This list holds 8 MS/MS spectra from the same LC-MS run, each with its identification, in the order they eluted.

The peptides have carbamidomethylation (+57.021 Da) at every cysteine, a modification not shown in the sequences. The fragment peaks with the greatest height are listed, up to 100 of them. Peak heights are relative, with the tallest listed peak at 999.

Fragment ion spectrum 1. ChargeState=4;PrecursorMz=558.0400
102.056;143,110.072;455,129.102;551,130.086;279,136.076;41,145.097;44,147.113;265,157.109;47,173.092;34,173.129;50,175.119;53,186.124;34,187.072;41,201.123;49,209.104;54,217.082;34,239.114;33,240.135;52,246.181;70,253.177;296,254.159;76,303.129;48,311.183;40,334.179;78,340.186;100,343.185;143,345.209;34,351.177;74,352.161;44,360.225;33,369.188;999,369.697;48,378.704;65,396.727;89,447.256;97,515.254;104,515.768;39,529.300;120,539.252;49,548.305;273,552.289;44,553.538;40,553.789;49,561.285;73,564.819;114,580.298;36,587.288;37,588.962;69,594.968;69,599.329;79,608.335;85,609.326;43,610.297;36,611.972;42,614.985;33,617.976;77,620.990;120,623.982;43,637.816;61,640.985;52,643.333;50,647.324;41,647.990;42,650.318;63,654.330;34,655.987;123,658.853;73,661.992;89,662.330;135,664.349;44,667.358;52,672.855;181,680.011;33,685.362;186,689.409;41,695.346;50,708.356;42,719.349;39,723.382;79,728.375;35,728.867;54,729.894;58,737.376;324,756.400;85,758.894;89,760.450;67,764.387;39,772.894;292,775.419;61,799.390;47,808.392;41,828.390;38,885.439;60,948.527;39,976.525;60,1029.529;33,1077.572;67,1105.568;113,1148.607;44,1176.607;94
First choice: RPDPGRLPPAASEEAHTSNVK
ID confidence: 99%
Molecular formula: C94H153N31O32 | Matched intensity: 69% | Bond coverage: 15 of 20
Assignments: [(147.11, "y(1)"), (246.18, "y(2)"), (360.23, "y(3)"), (447.26, "y(4)"), (548.31, "y(5)"), (685.36, "y(6)"), (343.19, "y(6)++"), (756.40, "y(7)"), (378.70, "y(7)++"), (885.44, "y(8)"), (719.35, "y(14)++"), (620.99, "y(18)+++"), (254.16, "b(2)"), (369.19, "b(3)"), (340.19, "b(6)++"), (396.73, "b(7)++"), (529.30, "b(10)++"), (564.82, "b(11)++"), (608.34, "b(12)++"), (672.86, "b(13)++"), (737.38, "b(14)++"), (772.89, "b(15)++"), (561.29, "b(16)+++"), (594.97, "b(17)+++"), (623.98, "b(18)+++"), (661.99, "b(19)+++"), (129.10, "y(1)-H2O"), (130.09, "y(1)-NH3"), (667.36, "y(6)-H2O"), (334.18, "y(6)-H2O++"), (369.70, "y(7)-H2O++"), (351.18, "b(3)-H2O"), (352.16, "b(3)-NH3"), (775.42, "b(7)-NH3"), (599.33, "b(12)-H2O++"), (728.38, "b(14)-H2O++"), (728.87, "b(14)-NH3++"), (764.39, "b(15)-NH3++"), (553.54, "prec-H2O++++"), (553.79, "prec-NH3++++"), (209.10, "int. AH"), (217.08, "int. SE"), (239.11, "int. HT"), (240.14, "int. PAA"), (303.13, "int. TSN"), (311.18, "int. PGR"), (102.06, "E immonium"), (110.07, "H immonium"), (662.33, "b(19)+++ isotope")]

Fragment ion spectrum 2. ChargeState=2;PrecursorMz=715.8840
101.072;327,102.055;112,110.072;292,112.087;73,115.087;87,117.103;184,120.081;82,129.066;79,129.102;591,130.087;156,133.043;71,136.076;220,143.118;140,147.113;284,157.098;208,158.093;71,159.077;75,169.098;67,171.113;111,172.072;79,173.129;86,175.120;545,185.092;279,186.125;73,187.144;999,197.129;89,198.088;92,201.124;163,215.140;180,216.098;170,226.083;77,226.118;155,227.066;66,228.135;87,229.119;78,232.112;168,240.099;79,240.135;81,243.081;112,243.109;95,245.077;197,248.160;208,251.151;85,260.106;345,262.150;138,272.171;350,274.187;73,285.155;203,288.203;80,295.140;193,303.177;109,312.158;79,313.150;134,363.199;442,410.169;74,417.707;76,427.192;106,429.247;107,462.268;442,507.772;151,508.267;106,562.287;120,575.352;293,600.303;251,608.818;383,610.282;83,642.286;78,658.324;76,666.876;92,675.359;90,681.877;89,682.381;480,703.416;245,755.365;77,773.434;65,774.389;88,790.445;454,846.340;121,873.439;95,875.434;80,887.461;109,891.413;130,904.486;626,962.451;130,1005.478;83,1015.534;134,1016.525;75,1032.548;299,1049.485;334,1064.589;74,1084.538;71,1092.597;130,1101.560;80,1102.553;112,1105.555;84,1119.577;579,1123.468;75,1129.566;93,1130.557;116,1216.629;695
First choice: TIPSQNSQIVTSR
ID confidence: 99%
Molecular formula: C59H103N19O22 | Matched intensity: 52% | Bond coverage: 11 of 12
Assignments: [(175.12, "y(1)"), (262.15, "y(2)"), (363.20, "y(3)"), (462.27, "y(4)"), (575.35, "y(5)"), (703.42, "y(6)"), (790.45, "y(7)"), (904.49, "y(8)"), (1032.55, "y(9)"), (1119.58, "y(10)"), (1216.63, "y(11)"), (608.82, "y(11)++"), (215.14, "b(2)"), (158.09, "y(1)-NH3"), (887.46, "y(8)-NH3"), (507.77, "y(9)-H2O++"), (508.27, "y(9)-NH3++"), (1101.56, "y(10)-H2O"), (1102.55, "y(10)-NH3"), (600.30, "y(11)-NH3++"), (197.13, "b(2)-H2O"), (187.14, "a(2)"), (157.10, "int. PS-CO"), (173.13, "int. VT-CO"), (185.09, "int. PS"), (198.09, "int. SQ-H2O"), (201.12, "int. VT"), (216.10, "int. SQ"), (243.11, "int. QN"), (295.14, "int. PSQ-H2O"), (313.15, "int. PSQ"), (427.19, "int. PSQN"), (642.29, "int. PSQNSQ"), (101.07, "Q immonium"), (112.09, "R-NH3 immonium")]

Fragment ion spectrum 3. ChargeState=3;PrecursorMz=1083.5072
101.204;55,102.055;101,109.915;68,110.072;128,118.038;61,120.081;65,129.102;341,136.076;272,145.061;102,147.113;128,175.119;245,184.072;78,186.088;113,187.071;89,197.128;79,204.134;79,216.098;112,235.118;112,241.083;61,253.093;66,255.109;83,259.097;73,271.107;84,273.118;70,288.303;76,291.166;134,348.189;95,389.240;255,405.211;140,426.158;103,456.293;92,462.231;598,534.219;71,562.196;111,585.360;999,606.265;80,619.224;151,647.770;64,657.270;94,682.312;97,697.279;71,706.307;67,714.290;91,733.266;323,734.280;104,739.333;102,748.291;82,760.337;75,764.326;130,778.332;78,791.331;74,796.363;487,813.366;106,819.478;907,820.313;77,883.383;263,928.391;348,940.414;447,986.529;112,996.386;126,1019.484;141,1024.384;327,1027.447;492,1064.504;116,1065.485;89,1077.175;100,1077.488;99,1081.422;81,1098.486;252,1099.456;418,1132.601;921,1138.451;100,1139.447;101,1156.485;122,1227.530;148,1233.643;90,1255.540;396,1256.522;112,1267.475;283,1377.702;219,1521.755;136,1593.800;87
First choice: GSGFGHNGVDGNGVGQSQAGSGSTPSEPHPVLEK picked at isotope +1
ID confidence: 90%
Molecular formula: C135H207N43O51 | Matched intensity: 53% | Bond coverage: 17 of 33
Assignments: [(147.11, "y(1)"), (389.24, "y(3)"), (585.36, "y(5)"), (819.48, "y(7)"), (1132.60, "y(10)"), (1233.64, "y(11)"), (1377.70, "y(13)"), (1521.76, "y(15)"), (145.06, "b(2)"), (657.27, "b(7)"), (714.29, "b(8)"), (813.37, "b(9)"), (928.39, "b(10)"), (1099.46, "b(12)"), (1156.49, "b(13)"), (1255.54, "b(14)"), (764.33, "b(17)++"), (129.10, "y(1)-H2O"), (184.07, "b(3)-H2O"), (697.28, "b(8)-NH3"), (1138.45, "b(13)-H2O"), (1139.45, "b(13)-NH3"), (883.38, "b(20)-H2O++"), (1098.49, "b(25)-NH3++"), (1077.18, "prec-H2O+++"), (1077.49, "prec-NH3+++"), (186.09, "int. GQ"), (197.13, "int. PV"), (216.10, "int. QS"), (235.12, "int. PH"), (255.11, "int. GQS-H2O"), (273.12, "int. GQS"), (102.06, "E immonium"), (110.07, "H immonium"), (120.08, "F immonium")]

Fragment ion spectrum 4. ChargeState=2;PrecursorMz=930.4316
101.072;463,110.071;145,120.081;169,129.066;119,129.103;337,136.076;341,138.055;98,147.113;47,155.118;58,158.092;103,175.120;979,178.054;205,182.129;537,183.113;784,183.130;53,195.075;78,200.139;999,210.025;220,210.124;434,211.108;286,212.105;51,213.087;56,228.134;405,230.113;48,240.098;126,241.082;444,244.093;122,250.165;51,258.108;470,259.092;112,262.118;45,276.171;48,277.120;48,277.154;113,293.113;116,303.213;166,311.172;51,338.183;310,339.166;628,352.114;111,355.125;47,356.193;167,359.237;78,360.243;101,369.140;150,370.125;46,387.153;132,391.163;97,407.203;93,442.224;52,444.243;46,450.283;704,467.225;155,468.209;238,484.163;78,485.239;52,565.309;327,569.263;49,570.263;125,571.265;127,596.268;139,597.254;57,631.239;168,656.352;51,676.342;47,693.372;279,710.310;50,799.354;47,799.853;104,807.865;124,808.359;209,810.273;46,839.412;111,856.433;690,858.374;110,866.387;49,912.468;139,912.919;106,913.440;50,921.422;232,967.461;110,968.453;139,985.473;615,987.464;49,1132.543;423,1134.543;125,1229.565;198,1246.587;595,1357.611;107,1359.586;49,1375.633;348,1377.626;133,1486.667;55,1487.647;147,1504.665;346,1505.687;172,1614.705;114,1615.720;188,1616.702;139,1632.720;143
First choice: QVQEENFEYQDFKR
ID confidence: 99%
Molecular formula: C82H118N22O28 | Matched intensity: 73% | Bond coverage: 12 of 13
Assignments: [(175.12, "y(1)"), (303.21, "y(2)"), (450.28, "y(3)"), (565.31, "y(4)"), (693.37, "y(5)"), (856.43, "y(6)"), (985.47, "y(7)"), (1132.54, "y(8)"), (1246.59, "y(9)"), (1375.63, "y(10)"), (1504.67, "y(11)"), (1632.72, "y(12)"), (228.13, "b(2)"), (356.19, "b(3)"), (485.24, "b(4)"), (158.09, "y(1)-NH3"), (676.34, "y(5)-NH3"), (839.41, "y(6)-NH3"), (967.46, "y(7)-H2O"), (968.45, "y(7)-NH3"), (1229.57, "y(9)-NH3"), (1357.61, "y(10)-H2O"), (1486.67, "y(11)-H2O"), (1487.65, "y(11)-NH3"), (1614.71, "y(12)-H2O"), (1615.72, "y(12)-NH3"), (807.87, "y(12)-H2O++"), (808.36, "y(12)-NH3++"), (210.12, "b(2)-H2O"), (211.11, "b(2)-NH3"), (338.18, "b(3)-H2O"), (339.17, "b(3)-NH3"), (467.23, "b(4)-H2O"), (468.21, "b(4)-NH3"), (596.27, "b(5)-H2O"), (597.25, "b(5)-NH3"), (710.31, "b(6)-H2O"), (858.37, "b(7)-NH3"), (101.07, "a(1)"), (200.14, "a(2)"), (921.42, "prec-H2O++"), (230.11, "int. QE-CO"), (240.10, "int. QE-H2O"), (241.08, "int. EE-H2O"), (244.09, "int. EN"), (258.11, "int. QE"), (259.09, "int. EE"), (262.12, "int. NF"), (276.17, "int. FK"), (277.12, "int. FE"), (293.11, "int. EY"), (369.14, "int. QEE-H2O"), (387.15, "int. QEE"), (391.16, "int. ENF"), (120.08, "F immonium"), (136.08, "Y immonium")]

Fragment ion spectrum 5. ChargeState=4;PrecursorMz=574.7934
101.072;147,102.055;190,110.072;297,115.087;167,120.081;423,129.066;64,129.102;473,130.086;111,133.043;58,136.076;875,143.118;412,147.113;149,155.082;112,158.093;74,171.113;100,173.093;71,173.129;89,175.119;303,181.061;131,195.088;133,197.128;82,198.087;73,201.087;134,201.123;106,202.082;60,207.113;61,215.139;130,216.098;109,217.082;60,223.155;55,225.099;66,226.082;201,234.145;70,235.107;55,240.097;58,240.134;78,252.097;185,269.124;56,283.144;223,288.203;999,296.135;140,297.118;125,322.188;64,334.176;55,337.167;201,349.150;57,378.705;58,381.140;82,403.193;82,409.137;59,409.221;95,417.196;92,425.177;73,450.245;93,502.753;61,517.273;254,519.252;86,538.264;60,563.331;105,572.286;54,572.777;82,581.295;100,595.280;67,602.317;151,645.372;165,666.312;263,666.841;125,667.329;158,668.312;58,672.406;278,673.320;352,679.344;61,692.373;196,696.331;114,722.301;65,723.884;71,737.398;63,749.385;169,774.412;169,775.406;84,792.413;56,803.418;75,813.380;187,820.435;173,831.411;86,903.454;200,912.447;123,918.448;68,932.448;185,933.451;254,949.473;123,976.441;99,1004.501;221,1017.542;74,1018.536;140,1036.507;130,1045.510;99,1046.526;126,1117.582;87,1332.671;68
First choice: QNAELTGHISQLTEEKNDLR
ID confidence: 99%
Molecular formula: C95H158N30O36 | Matched intensity: 31% | Bond coverage: 9 of 19
Assignments: [(175.12, "y(1)"), (288.20, "y(2)"), (517.27, "y(4)"), (645.37, "y(5)"), (774.41, "y(6)"), (903.45, "y(7)"), (1004.50, "y(8)"), (502.75, "y(8)++"), (1117.58, "y(9)"), (1332.67, "y(11)"), (666.84, "y(11)++"), (158.09, "y(1)-NH3"), (378.71, "y(6)-H2O++"), (1018.54, "y(18)-H2O++"), (225.10, "b(2)-H2O"), (226.08, "b(2)-NH3"), (296.14, "b(3)-H2O"), (297.12, "b(3)-NH3"), (425.18, "b(4)-H2O"), (538.26, "b(5)-H2O"), (696.33, "b(7)-H2O"), (417.20, "b(8)-H2O++"), (101.07, "a(1)"), (409.22, "int. LTGH"), (102.06, "E immonium"), (110.07, "H immonium")]

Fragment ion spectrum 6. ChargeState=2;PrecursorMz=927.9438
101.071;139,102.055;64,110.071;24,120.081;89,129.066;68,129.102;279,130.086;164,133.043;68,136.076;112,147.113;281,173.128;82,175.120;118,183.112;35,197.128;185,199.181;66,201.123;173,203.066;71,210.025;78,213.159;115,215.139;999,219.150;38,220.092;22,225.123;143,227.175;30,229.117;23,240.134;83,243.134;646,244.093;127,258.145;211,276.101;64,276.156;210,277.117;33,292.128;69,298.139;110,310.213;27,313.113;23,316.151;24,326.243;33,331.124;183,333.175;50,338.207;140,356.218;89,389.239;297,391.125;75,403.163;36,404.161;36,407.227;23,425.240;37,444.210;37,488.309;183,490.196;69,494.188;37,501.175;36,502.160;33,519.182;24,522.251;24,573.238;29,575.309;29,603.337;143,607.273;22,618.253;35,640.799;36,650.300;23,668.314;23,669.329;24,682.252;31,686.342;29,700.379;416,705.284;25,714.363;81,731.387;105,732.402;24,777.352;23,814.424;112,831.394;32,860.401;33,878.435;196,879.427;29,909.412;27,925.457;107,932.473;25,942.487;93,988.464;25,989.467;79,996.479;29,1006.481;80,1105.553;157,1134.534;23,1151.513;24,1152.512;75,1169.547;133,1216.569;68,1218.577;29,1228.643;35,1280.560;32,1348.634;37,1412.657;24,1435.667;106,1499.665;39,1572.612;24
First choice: EILSDQYQM[Oxidation]QDVLEK
ID confidence: 99%
Molecular formula: C79H127N19O30S | Matched intensity: 75% | Bond coverage: 12 of 14
Assignments: [(147.11, "y(1)"), (276.16, "y(2)"), (389.24, "y(3)"), (488.31, "y(4)"), (603.34, "y(5)"), (731.39, "y(6)"), (878.44, "y(7)"), (1006.48, "y(8)"), (1169.55, "y(9)"), (1412.66, "y(11)"), (1499.67, "y(12)"), (243.13, "b(2)"), (356.22, "b(3)"), (686.34, "b(6)"), (129.10, "y(1)-H2O"), (130.09, "y(1)-NH3"), (258.15, "y(2)-H2O"), (714.36, "y(6)-NH3"), (942.49, "y(8)-CH4SO"), (988.46, "y(8)-H2O"), (989.47, "y(8)-NH3"), (1105.55, "y(9)-CH4SO"), (1152.51, "y(9)-NH3"), (1280.56, "y(10)-NH3"), (640.80, "y(10)-NH3++"), (1348.63, "y(11)-CH4SO"), (1435.67, "y(12)-CH4SO"), (225.12, "b(2)-H2O"), (338.21, "b(3)-H2O"), (425.24, "b(4)-H2O"), (668.31, "b(6)-H2O"), (831.39, "b(7)-H2O"), (102.06, "a(1)"), (215.14, "a(2)"), (173.13, "int. LS-CO"), (183.11, "int. LS-H2O"), (199.18, "int. IL-CO"), (201.12, "int. LS"), (203.07, "int. SD"), (213.16, "int. VL"), (227.18, "int. IL"), (244.09, "int. DQ"), (276.10, "int. QM[Oxidation]"), (292.13, "int. QY"), (298.14, "int. LSD-H2O"), (313.11, "int. SDQ-H2O"), (316.15, "int. LSD"), (331.12, "int. SDQ"), (391.13, "int. M[Oxidation]QD"), (404.16, "int. QM[Oxidation]Q"), (444.21, "int. LSDQ"), (490.20, "int. M[Oxidation]QDV"), (494.19, "int. SDQY"), (101.07, "Q immonium"), (136.08, "Y immonium")]

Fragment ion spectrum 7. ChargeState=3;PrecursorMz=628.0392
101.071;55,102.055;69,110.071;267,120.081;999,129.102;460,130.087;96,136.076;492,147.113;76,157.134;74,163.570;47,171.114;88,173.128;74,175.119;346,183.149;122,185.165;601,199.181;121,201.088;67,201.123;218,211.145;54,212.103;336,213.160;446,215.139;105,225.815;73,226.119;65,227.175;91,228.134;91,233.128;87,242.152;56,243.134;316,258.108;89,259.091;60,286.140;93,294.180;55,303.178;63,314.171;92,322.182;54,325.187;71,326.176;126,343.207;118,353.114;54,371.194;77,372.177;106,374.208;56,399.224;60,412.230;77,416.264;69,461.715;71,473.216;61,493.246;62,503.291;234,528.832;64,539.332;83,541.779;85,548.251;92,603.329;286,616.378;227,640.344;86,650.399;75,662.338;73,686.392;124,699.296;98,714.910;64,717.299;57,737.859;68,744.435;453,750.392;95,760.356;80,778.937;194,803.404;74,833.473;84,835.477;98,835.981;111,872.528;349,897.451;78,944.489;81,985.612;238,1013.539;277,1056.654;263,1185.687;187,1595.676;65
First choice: VLLEELEALKQLSLAGR
ID confidence: 99%
Molecular formula: C84H148N22O26 | Matched intensity: 36% | Bond coverage: 12 of 16
Assignments: [(175.12, "y(1)"), (303.18, "y(3)"), (416.26, "y(4)"), (503.29, "y(5)"), (616.38, "y(6)"), (744.44, "y(7)"), (872.53, "y(8)"), (985.61, "y(9)"), (1056.65, "y(10)"), (528.83, "y(10)++"), (1185.69, "y(11)"), (778.94, "y(14)++"), (835.48, "y(15)++"), (213.16, "b(2)"), (185.17, "a(2)"), (242.15, "int. LAG"), (314.17, "int. LEA"), (372.18, "int. LEE"), (101.07, "Q immonium"), (102.06, "E immonium"), (835.98, "y(15)++ isotope")]

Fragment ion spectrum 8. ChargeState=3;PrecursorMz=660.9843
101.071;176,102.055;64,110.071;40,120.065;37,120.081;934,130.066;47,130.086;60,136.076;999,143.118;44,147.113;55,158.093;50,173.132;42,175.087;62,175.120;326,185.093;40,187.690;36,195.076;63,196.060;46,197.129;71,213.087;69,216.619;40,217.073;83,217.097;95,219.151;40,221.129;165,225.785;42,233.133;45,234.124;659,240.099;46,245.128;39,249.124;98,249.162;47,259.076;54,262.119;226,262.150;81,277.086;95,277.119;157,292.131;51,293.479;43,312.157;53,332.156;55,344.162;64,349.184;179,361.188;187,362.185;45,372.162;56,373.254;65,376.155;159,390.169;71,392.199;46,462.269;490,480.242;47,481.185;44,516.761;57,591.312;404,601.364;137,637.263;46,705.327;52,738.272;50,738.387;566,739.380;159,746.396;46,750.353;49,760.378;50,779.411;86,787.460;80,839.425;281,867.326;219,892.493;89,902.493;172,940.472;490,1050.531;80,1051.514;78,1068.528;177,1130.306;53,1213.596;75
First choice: NFVEM[Oxidation]LYQTTFELSSR
ID confidence: 99%
Molecular formula: C88H133N21O29S | Matched intensity: 74% | Bond coverage: 13 of 15
Assignments: [(175.12, "y(1)"), (262.15, "y(2)"), (349.18, "y(3)"), (462.27, "y(4)"), (591.31, "y(5)"), (738.39, "y(6)"), (839.43, "y(7)"), (940.47, "y(8)"), (1068.53, "y(9)"), (262.12, "b(2)"), (361.19, "b(3)"), (637.26, "b(5)"), (750.35, "b(6)"), (158.09, "y(1)-NH3"), (245.13, "y(2)-NH3"), (332.16, "y(3)-NH3"), (1050.53, "y(9)-H2O"), (1051.51, "y(9)-NH3"), (1213.60, "y(10)-H2O"), (344.16, "b(3)-NH3"), (234.12, "a(2)"), (221.13, "int. TF-CO"), (249.12, "int. TF"), (259.08, "int. EM[Oxidation]-H2O"), (277.09, "int. EM[Oxidation]"), (277.12, "int. FE"), (292.13, "int. YQ"), (372.16, "int. EM[Oxidation]L-H2O"), (376.16, "int. VEM[Oxidation]"), (390.17, "int. EM[Oxidation]L"), (101.07, "Q immonium"), (102.06, "E immonium"), (120.08, "F immonium"), (136.08, "Y immonium")]

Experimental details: This one is from Homo sapiens. Recorded for this sample: material: purified centrosomes; extract: centrosome fraction; method: nanoLC-MS/MS, Q Exactive. Digestion was done with trypsin. The fragments were produced by HCD.